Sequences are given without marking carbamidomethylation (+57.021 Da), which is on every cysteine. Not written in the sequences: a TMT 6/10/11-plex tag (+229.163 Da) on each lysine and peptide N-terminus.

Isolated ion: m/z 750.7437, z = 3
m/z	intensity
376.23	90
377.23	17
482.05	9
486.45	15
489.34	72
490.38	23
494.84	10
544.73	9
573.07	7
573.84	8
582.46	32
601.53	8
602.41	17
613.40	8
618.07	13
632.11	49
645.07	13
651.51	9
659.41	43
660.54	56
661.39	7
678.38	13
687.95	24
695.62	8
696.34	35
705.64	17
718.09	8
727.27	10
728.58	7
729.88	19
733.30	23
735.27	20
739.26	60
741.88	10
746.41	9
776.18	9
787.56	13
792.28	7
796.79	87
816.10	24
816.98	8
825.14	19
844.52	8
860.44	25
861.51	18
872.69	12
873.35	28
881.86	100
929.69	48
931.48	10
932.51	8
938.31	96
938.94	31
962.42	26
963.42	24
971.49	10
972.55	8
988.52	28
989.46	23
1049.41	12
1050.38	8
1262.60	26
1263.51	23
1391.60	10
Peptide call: ETSMNGLSGGVGANSGLLK
Match probability: 99%
PTMs: only the fixed ones; Formula: C89[13C]8H166N24[15N]2O32S; Theoretical neutral mass: 2249.2091 Da; Error: +0.1 ppm; Explained intensity: 66%; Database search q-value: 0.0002; Protein: Zinc finger protein 292 (ZNF292, O60281); Neutral mass: 2249.209 Da
Peak annotations:
376.23	y1
377.23	y1 isotope
489.34	y2
490.38	y2 isotope
494.84	y8 2+
544.73	b9-H2O 2+ or y9 2+
582.46	b10 2+
601.53	y11 2+
602.41	y3
632.11	b11 2+
645.07	y12 2+
651.51	b12-H2O 2+
659.41	y4
660.54	b12 2+
678.38	b4
696.34	b13 2+
728.58	y5-H2O
729.88	y14 2+
746.41	y5
792.28	b5
796.79	b15 2+
825.14	b16 2+
860.44	y6
881.86	b17 2+
931.48	y7
938.31	b18 2+
962.42	b7
971.49	y8-NH3
972.55	y8-NH3 isotope
988.52	y8
1049.41	b8
1050.38	b8 isotope
1262.60	b11
1263.51	b11 isotope

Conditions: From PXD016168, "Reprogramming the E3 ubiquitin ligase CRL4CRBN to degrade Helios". Sample source (organism): Homo sapiens. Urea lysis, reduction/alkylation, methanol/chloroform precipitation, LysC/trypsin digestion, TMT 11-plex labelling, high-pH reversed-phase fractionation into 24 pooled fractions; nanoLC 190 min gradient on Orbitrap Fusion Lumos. Experimental condition: run type: fraction series; strain: Jurkat; material: cells; health: T-cell acute lymphoblastic leukemia cell line; time: 4 hours; tmt channels: vehicle (DMSO) x3, ALV1 1 µM, ALV2 1 µM; fraction: 5. Proteins were proteolysed with trypsin. Fragment spectra were generated by CID and measured on Orbitrap Fusion Lumos. Low-resolution MS/MS; allow 0.5 m/z on fragment masses.